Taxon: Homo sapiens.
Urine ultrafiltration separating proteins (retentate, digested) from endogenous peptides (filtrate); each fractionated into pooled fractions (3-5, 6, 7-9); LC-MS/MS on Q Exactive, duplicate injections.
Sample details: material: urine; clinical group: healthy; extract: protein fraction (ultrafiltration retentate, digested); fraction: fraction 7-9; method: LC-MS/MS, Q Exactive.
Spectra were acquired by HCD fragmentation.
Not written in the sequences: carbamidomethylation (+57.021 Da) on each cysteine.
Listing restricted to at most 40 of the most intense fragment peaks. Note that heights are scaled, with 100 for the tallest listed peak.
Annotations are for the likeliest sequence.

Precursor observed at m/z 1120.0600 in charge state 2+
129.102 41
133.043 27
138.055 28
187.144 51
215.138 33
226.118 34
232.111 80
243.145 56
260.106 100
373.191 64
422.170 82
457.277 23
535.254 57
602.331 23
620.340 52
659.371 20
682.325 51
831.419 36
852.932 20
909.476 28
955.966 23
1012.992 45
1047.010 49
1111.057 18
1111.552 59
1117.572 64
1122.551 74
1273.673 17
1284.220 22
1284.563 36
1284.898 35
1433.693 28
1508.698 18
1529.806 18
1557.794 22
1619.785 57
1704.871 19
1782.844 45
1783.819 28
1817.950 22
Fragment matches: y3 422.170, y4 535.254, y5 682.325, y9 1117.572, y10 1273.673, y11 1433.693, y12 1619.785, y13 1782.844, y14^2+ 955.966, y15^2+ 1012.992, b2 215.138, b4 457.277, b5 620.340, b8 1122.551, b12 1557.794, b13 1704.871, b13^2+ 852.932, b14 1817.950, b14^2+ 909.476, b16^2+ 1047.010, y1-H2O 129.102, b5-H2O 602.331, a2 187.144, a12 1529.806, p-H2O^2+ 1111.057, p-NH3^2+ 1111.552, int PQ 226.118, int NK 243.145, immonium C(cam) 133.043
Sequence: TLNKYWCRPPQIFLCDK (almost certain)
Modified residues: only the fixed ones; Source protein: CMRF35-like molecule 8 (CD300A, Q9UGN4); Protein positions: 44-60